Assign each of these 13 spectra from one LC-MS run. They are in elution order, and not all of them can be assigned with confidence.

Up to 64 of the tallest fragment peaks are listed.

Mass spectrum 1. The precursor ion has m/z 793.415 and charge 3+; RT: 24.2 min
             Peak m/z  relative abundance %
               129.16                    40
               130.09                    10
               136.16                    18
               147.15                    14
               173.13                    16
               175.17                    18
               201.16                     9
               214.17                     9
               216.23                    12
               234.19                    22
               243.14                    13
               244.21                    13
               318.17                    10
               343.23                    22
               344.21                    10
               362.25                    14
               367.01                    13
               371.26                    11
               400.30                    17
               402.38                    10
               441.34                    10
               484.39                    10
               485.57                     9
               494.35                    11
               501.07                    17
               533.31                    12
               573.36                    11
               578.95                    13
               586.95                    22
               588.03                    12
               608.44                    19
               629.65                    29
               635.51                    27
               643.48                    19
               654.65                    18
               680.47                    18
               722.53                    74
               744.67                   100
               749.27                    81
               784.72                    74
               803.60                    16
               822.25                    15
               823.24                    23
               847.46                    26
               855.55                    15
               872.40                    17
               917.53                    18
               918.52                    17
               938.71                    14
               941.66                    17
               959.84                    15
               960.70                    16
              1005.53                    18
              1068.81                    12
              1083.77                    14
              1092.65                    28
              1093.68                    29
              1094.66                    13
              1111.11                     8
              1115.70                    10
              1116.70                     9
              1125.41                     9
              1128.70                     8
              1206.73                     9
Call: SRGVSQEKDGQISSAIVSSVQSK as its M+1 isotope 0.98
Explained intensity: 26%
Protein match: Splicing factor, suppressor of white-apricot homolog (Sfswap, Q3USH5)
Protein positions: 899-921
Taxon: Mus musculus
Fragment ions: 129.16 is y1-H2O; 147.15 is y1; 216.23 is a2 or y2-H2O; 234.19 is y2; 244.21 is b2; 318.17 is y6++; 362.25 is y3; 400.30 is b4; 494.35 is b9++; 586.95 is b11++; 635.51 is y6; 643.48 is b12++; 847.46 is y8; 855.55 is b8-NH3; 872.40 is b8; 1005.53 is y10; 1092.65 is y11

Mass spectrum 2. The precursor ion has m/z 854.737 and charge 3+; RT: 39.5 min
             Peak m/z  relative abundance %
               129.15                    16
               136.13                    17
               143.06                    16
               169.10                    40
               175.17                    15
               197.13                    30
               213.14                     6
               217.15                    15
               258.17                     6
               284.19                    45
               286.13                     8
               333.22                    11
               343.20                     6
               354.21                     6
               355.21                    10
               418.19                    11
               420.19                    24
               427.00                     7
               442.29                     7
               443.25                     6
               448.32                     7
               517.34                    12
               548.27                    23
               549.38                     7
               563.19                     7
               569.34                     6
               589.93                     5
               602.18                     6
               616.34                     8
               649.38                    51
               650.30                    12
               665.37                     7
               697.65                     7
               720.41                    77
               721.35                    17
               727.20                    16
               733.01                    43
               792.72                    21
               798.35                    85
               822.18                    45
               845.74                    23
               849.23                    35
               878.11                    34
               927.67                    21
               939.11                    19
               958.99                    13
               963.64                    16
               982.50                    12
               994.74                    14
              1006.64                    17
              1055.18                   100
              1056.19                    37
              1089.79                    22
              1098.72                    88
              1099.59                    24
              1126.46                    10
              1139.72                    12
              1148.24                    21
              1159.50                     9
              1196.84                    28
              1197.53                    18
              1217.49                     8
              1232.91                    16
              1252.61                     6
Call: AVPVSPSAVEEDEDED(-h2o)GHTVVATAR 0.30; alternatively AVPVSPSAVEEDEDE(-h2o)DGHTVVATAR 0.20; alternatively AVPVSPSAVEEDEDEDGHT(-h2o)VVATAR 0.20; alternatively AVPVSPSAVEEDED(-h2o)EDGHTVVATAR 0.05
Fragment ions (first sequence): 143.06 is a2; 175.17 is y1; 355.21 is b8++; 418.19 is y4; 517.34 is y5; 569.34 is y11++; 616.34 is y6; 733.01 is y21+++; 798.35 is y23+++; 878.11 is y16++; 927.67 is y17++; 1006.64 is y19++; 1055.18 is y20++; 1098.72 is y21++; 1148.24 is y22++; 1159.50 is b23++; 1196.84 is y23++; 1252.61 is y12

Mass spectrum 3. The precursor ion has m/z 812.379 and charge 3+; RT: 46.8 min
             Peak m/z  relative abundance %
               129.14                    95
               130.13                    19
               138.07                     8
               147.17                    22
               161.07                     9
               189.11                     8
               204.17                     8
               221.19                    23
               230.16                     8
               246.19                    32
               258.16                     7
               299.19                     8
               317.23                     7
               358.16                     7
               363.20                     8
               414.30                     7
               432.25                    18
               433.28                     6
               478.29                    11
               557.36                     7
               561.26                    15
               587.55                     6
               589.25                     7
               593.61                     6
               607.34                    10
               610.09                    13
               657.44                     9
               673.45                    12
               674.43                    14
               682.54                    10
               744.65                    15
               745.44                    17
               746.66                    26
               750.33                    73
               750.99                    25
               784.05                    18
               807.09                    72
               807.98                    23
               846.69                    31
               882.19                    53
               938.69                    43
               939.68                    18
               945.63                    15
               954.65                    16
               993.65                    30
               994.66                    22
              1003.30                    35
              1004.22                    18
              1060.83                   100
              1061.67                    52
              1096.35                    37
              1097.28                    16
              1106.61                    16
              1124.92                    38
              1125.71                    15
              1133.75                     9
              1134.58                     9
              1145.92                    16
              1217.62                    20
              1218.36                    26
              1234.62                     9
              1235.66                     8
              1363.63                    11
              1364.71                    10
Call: no confident match

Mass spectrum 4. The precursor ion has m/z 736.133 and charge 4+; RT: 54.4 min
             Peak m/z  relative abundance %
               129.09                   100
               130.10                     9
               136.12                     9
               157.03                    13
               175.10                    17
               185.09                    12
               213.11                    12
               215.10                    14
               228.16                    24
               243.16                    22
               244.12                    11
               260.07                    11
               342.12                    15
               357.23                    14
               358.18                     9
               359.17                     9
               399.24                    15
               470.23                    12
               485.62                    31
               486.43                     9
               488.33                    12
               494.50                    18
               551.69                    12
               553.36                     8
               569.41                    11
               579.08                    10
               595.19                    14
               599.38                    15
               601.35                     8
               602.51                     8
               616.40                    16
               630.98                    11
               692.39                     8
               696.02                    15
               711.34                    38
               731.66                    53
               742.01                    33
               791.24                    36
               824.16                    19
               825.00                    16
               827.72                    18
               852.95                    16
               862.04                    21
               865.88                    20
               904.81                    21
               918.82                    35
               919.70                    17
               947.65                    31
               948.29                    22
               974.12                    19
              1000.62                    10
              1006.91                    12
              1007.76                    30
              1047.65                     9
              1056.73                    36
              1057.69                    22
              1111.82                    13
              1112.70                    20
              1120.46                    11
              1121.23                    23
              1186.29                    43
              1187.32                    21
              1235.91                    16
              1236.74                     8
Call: VKELVMQVDDEHLSLTDQKDQLSLR as its M+2 isotope 0.65; alternatively VKELVMQ(deam)VDDEHLSLTDQKDQLSLR as its M+1 isotope 0.25
Protein match: Cingulin-like protein 1 (Cgnl1, Q6AW69)
Protein positions: 1179-1203
Taxon: Mus musculus
Fragment ions (first sequence): 157.03 is y1-H2O; 175.10 is y1; 228.16 is b2; 357.23 is b3; 470.23 is b4; 488.33 is y4; 494.50 is y8++; 569.41 is b5; 595.19 is y15+++; 599.38 is y5-NH3; 602.51 is y10++; 616.40 is y5; 791.24 is y20+++; 827.72 is y14++; 862.04 is y22+++; 947.65 is y24+++; 1006.91 is y17++; 1056.73 is y18++; 1120.46 is y19++; 1186.29 is y20++; 1235.91 is y21++

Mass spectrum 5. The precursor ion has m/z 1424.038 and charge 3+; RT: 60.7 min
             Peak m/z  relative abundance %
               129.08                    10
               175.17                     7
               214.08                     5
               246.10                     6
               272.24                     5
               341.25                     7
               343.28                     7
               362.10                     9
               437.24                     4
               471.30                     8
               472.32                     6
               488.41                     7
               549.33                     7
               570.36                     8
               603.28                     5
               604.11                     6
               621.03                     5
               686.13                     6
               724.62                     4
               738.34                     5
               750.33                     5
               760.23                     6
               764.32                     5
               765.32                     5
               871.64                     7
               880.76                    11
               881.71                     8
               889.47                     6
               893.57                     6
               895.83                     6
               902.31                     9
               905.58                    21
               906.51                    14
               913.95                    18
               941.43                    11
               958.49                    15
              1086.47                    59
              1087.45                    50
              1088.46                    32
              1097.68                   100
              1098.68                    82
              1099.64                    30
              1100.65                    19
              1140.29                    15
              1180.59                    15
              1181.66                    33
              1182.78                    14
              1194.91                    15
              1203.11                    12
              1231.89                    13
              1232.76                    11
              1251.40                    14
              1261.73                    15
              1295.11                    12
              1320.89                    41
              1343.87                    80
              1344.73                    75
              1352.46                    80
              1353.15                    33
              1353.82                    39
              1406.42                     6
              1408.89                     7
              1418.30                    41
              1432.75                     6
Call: RLSNPPVENSSYKNDDDEDVIILEENSTPKPAVDLEVK as its M+1 isotope 0.60; alternatively RLSNPPVENSSYKNDDDEDVIILEEN(deam)STPKPAVDLEVK 0.10
Fragment ions (first sequence): 129.08 is a1 or y1-H2O; 246.10 is y2; 471.30 is b4; 488.41 is y4; 603.28 is y5; 764.32 is b7; 893.57 is b8; 941.43 is y17++; 958.49 is b25+++; 1181.66 is b11; 1182.78 is b11 13C; 1194.91 is b21++; 1251.40 is b22++

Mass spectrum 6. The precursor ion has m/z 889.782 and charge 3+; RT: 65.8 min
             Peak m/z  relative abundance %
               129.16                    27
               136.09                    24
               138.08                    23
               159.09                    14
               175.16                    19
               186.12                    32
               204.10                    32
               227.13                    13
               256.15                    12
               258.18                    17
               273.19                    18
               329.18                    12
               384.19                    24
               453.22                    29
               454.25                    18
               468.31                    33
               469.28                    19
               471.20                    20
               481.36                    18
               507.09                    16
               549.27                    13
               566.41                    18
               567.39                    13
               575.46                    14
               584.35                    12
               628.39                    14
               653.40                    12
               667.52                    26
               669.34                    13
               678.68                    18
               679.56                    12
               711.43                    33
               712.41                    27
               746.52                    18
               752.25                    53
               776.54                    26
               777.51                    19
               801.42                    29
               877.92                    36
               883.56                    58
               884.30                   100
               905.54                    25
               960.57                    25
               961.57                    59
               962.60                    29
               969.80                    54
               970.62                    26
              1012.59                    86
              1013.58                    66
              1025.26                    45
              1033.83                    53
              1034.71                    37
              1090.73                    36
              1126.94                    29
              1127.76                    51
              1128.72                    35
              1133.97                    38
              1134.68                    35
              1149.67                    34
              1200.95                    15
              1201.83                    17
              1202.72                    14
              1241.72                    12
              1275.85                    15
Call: QGSQSLQEQ(deam)EAFALHPSNFVPPVR 0.75; alternatively QGSQSLQEQEAFALHPSNFVPPVR as its M+1 isotope 0.10
Fragment ions (first sequence): 175.16 is y1; 186.12 is b2; 256.15 is b3-NH3 or y2-H2O; 273.19 is b3; 384.19 is b4-NH3; 468.31 is y4; 471.20 is b5-NH3; 507.09 is y9++; 575.46 is y10++; 584.35 is b6-NH3; 667.52 is y12++; 711.43 is b7-H2O; 776.54 is y14++; 905.54 is y16++; 969.80 is y17++; 1012.59 is y9; 1013.58 is y9 13C; 1033.83 is y18++; 1090.73 is y19++; 1133.97 is y20++; 1149.67 is y10; 1241.72 is y22++

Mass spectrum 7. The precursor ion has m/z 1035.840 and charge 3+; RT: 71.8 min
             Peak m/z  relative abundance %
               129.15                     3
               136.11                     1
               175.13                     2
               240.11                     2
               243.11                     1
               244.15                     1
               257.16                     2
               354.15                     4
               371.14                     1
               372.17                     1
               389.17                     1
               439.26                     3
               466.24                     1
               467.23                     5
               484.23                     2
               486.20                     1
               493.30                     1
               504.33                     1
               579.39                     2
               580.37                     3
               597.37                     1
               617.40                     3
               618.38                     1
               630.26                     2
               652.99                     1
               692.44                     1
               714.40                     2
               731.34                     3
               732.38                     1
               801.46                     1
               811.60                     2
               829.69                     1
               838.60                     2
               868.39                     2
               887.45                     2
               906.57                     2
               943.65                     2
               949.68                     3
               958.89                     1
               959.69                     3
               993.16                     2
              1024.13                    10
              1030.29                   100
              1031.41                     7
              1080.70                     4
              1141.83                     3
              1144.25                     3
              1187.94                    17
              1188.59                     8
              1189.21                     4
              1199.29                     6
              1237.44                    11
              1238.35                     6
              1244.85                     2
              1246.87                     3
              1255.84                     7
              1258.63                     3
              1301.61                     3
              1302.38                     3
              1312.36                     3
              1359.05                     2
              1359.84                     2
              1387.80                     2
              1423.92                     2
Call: QMEDKVSQLEIELEEERTN(deam)ADLLSER 0.65; alternatively QMEDKVSQLEIELEEERTNADLLSER as its M+1 isotope 0.10
Fragment ions (first sequence): 175.13 is y1; 617.40 is y5; 618.38 is y5 13C; 731.34 is b6; 838.60 is y14++; 949.68 is y24+++; 959.69 is y16++; 1024.13 is y17++; 1030.29 is prec-H2O+++; 1080.70 is y18++; 1187.94 is b20++ or y20++; 1188.59 is b10; 1237.44 is y21++; 1423.92 is y24++

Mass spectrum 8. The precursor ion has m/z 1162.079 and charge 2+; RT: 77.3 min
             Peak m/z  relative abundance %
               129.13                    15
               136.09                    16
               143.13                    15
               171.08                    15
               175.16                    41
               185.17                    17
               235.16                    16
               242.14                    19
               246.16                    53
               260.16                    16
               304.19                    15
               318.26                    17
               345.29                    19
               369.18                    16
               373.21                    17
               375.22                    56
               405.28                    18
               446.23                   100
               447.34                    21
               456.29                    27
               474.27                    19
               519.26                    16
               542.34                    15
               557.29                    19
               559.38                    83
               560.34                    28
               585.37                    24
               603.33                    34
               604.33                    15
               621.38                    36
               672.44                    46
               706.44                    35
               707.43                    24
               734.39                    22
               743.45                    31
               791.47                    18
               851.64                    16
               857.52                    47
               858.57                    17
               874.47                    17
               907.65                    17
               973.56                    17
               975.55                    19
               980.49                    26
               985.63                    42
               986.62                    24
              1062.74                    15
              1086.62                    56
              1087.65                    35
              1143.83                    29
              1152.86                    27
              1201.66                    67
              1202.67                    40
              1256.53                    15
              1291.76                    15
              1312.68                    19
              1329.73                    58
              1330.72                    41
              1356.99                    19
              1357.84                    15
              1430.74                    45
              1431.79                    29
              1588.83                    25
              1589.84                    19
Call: GIFSSELGTTQDTQNALLAEAR as its M+1 isotope 0.85
Explained intensity: 75%
Protein match: DNA-dependent protein kinase catalytic subunit (Prkdc, P97313)
Protein positions: 2942-2963
Taxon: Mus musculus
Fragment ions: 143.13 is a2; 171.08 is b2; 175.16 is y1; 246.16 is y2; 318.26 is b3; 375.22 is y3; 405.28 is b4; 446.23 is y4; 447.34 is y4 13C; 474.27 is b5-H2O; 542.34 is y5-NH3; 559.38 is y5; 560.34 is y5 13C; 603.33 is b6-H2O; 604.33 is b6-H2O 13C; 621.38 is b6; 672.44 is y6; 706.44 is a7; 734.39 is b7; 743.45 is y7; 791.47 is b8; 851.64 is y16++; 857.52 is y8; 858.57 is y8 13C; 874.47 is b9-H2O; 975.55 is b10-H2O; 985.63 is y9; 986.62 is y9 13C; 1086.62 is y10; 1087.65 is y10 13C; 1152.86 is prec-H2O++; 1201.66 is y11; 1202.67 is y11 13C; 1312.68 is y12-NH3; 1329.73 is y12; 1330.72 is y12 13C; 1430.74 is y13; 1431.79 is y13 13C; 1588.83 is y15; 1589.84 is y15 13C

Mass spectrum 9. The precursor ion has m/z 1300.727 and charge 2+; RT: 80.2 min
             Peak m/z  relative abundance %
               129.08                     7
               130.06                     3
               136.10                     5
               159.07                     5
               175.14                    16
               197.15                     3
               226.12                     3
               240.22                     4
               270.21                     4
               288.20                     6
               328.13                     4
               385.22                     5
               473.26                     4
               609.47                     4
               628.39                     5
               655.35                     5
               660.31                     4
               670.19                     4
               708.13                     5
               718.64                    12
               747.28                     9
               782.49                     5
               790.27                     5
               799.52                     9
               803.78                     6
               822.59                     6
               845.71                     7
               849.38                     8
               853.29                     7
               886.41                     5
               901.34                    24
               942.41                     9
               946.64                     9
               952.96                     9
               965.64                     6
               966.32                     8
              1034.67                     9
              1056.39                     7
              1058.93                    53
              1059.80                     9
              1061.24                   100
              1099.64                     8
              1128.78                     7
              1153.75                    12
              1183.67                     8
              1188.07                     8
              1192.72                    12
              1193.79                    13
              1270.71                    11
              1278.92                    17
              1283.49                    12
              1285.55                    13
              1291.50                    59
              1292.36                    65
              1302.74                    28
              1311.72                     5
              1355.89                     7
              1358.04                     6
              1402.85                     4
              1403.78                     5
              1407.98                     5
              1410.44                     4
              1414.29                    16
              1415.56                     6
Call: KLLEGEESRISLPLPTFSSLNLR as its M+1 isotope 0.90
Explained intensity: 29%
Protein match: Vimentin (Vim, P20152)
Protein positions: 402-424
Taxon: Mus musculus
Fragment ions: 175.14 is y1; 270.21 is y2-H2O; 288.20 is y2; 385.22 is y3-NH3; 782.49 is b7-NH3; 799.52 is b7; 886.41 is b8; 901.34 is y16++; 965.64 is y17++; 1034.67 is y9; 1058.93 is y19++; 1291.50 is prec-H2O++; 1355.89 is b12; 1358.04 is y12

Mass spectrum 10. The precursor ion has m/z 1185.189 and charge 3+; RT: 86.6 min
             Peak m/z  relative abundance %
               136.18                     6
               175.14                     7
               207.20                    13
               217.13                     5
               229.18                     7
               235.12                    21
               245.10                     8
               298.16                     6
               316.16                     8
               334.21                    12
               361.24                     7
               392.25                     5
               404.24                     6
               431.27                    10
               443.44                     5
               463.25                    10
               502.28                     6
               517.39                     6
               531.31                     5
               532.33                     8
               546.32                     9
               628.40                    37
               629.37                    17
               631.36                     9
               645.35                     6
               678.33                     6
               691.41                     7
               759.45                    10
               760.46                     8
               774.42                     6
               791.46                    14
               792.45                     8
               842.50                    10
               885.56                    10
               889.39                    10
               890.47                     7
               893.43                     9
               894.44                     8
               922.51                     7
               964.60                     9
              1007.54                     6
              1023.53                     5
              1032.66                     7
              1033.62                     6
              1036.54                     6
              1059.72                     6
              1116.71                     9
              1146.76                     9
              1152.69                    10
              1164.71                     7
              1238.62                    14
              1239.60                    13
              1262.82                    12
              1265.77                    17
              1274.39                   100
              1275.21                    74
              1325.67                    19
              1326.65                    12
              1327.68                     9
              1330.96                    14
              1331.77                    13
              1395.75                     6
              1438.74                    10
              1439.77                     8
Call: SFVESVDEIPFADDVEDTYDDKTEDSSLQEK as its M+1 isotope 0.65
Fragment ions: 136.18 is Imm-Y; 207.20 is a2; 217.13 is b2-H2O; 235.12 is b2; 316.16 is b3-H2O; 334.21 is b3; 404.24 is y3; 463.25 is b4; 517.39 is y4; 532.33 is b5-H2O; 631.36 is b6-H2O; 691.41 is y6; 893.43 is b8; 1036.54 is y9; 1116.71 is y19++; 1164.71 is y10; 1274.39 is y22++; 1330.96 is y23++

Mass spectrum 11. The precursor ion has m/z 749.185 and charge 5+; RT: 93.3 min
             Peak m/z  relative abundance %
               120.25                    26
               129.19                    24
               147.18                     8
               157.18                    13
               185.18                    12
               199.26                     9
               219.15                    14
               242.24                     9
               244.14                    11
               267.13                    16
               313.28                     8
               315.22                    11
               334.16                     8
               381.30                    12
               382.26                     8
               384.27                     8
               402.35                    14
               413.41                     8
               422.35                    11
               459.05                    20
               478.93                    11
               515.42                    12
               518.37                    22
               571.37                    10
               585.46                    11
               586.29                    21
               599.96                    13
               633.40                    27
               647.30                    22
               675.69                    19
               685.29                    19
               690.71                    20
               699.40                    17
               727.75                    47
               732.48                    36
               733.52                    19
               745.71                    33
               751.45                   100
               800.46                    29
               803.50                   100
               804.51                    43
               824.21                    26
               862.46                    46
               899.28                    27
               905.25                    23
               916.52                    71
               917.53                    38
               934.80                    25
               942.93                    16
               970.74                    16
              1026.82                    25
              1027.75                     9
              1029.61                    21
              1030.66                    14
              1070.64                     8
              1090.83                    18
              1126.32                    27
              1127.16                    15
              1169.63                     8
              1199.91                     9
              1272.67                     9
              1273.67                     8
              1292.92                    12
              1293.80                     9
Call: HEDFDKAINVQEEKIAALQAFADQLIAVDHYAK as its M+1 isotope 0.80; alternatively HEDFDKAINVQ(deam)EEKIAALQAFADQLIAVDHYAK 0.10
Protein match: Spectrin alpha chain, non-erythrocytic 1 (Sptan1, P16546)
Protein positions: 1487-1519
Taxon: Mus musculus
Fragment ions (first sequence): 120.25 is Imm-F; 129.19 is y1-H2O; 147.18 is y1; 267.13 is b2; 381.30 is y3; 402.35 is y7++; 422.35 is b7++; 459.05 is y8++; 478.93 is b8++; 515.42 is y9++; 518.37 is y4; 585.46 is b10++; 633.40 is y5; 727.75 is b19+++; 732.48 is y6; 733.52 is y6 13C; 745.71 is prec-H2O^5; 751.45 is b20+++; 800.46 is b21+++; 803.50 is y7; 804.51 is y7 13C; 862.46 is b23+++; 916.52 is y8; 917.53 is y8 13C; 934.80 is b16++; 1026.82 is b18++; 1029.61 is y9; 1030.66 is y9 13C; 1070.64 is b9; 1090.83 is b19++; 1126.32 is b20++; 1169.63 is b10; 1199.91 is b21++; 1272.67 is y11; 1273.67 is y11 13C; 1292.92 is b23++

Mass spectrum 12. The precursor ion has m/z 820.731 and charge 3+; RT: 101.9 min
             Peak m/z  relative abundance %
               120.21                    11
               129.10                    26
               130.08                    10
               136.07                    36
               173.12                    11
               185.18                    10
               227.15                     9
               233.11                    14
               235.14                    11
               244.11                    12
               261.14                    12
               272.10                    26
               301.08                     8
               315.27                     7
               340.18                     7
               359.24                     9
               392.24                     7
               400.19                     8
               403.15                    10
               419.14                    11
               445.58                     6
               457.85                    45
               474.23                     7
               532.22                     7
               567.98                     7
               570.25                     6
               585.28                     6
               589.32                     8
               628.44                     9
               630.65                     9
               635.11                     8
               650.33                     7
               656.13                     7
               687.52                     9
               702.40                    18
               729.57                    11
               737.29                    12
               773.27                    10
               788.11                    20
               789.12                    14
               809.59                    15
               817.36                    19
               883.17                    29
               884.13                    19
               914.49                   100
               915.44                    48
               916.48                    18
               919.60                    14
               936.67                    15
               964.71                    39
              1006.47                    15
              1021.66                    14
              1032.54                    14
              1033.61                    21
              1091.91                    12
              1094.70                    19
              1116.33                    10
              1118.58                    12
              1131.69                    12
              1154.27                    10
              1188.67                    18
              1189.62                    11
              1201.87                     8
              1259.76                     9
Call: DGVFLYFEDN(deam)AGVIVNNKGEMK 0.80
Fragment ions: 120.21 is Imm-F; 129.10 is y1-H2O; 136.07 is Imm-Y; 173.12 is b2; 244.11 is a3; 261.14 is y2-NH3; 272.10 is b3; 419.14 is b4; 532.22 is b5; 630.65 is y12++; 919.60 is y8; 964.71 is y17++; 1021.66 is y18++; 1032.54 is y9; 1091.91 is b20++; 1131.69 is y10; 1188.67 is y11; 1189.62 is y11 13C; 1259.76 is y12

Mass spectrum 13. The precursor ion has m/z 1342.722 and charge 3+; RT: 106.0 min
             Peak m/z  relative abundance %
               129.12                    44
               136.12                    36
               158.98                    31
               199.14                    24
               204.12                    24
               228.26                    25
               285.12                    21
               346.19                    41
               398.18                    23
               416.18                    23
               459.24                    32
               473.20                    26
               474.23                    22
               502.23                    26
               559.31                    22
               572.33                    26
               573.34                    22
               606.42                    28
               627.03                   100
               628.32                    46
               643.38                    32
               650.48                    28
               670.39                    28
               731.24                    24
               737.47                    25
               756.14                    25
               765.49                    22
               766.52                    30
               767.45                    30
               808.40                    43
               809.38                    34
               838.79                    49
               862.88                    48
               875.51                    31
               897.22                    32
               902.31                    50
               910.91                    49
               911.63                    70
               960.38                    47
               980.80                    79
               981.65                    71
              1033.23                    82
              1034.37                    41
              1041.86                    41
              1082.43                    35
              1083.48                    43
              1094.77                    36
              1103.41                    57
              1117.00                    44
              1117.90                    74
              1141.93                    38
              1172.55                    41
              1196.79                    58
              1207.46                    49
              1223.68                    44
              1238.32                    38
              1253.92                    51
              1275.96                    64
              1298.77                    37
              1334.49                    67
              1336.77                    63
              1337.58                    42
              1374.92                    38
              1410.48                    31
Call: LNVAIVRPSIVGASWKEPFPGWIDNFNGPSGLFIAAGK as its M+1 isotope 0.75; alternatively LNVAIVRPSIVGASWKEPFPGWIDNFN(deam)GPSGLFIAAGK 0.10; alternatively LNVAIVRPSIVGASWKEPFPGWIDN(deam)FNGPSGLFIAAGK 0.05
Protein match: Fatty acyl-CoA reductase 1 (Far1, Q922J9)
Protein positions: 222-259
Taxon: Mus musculus
Fragment ions (first sequence): 129.12 is y1-H2O; 158.98 is Imm-W; 204.12 is y2; 228.26 is b2; 346.19 is y4; 398.18 is b4; 459.24 is y5; 606.42 is y6; 766.52 is b7; 960.38 is y10; 1033.23 is b19++; 1103.41 is y21++; 1172.55 is y33+++; 1336.77 is prec-H2O+++

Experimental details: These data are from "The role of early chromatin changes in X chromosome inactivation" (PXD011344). The sample was taken from Mus musculus. The peptides come from proteins digested with trypsin. Fragmentation was carried out by HCD, with Orbitrap Fusion as the instrument. Expect fragment mass errors of up to 0.5 m/z.